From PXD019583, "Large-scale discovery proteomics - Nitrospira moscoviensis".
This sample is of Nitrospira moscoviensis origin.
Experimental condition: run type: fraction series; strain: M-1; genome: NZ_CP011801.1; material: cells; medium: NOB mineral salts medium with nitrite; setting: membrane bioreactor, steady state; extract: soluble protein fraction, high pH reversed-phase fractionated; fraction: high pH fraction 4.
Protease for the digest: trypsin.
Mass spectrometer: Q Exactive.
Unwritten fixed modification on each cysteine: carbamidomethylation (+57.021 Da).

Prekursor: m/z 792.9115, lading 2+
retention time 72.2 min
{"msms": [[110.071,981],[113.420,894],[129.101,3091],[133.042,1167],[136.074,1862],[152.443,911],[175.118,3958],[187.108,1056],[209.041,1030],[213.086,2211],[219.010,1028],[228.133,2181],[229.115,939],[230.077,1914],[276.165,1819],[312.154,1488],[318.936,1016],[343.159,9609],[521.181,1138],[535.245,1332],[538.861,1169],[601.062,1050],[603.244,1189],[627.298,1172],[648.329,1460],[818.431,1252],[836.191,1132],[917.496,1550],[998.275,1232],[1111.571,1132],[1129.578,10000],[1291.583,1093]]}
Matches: {"LNDLPDVAVLSASDR": "99%"}
Formula: C67H113N19O25 | Error: -4.4 ppm | Backbone bonds with an ion: 8 of 14 | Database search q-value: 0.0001 | Protein match: Malate dehydrogenase (Oxaloacetate-decarboxylating) (maeA, A0A0K2GC35) | Position in protein: 72-86 | Protein's organism: Nitrospira moscoviensis | Neutral mass: 1583.808 Da | Order not fixed by the main ion series: L1-N2, P5-D6, A8-V9, S11-D14
Peak identities: y11 (1129.578); b3 (343.159); y1 (175.118); int(PD) (213.086); b2 (228.133); int(ND) (230.077); y9 (917.496); int(PDV) (312.154); y6 (648.329); y5 (535.245); y8 (818.431); y11-H2O (1111.571); int(DL) (229.115)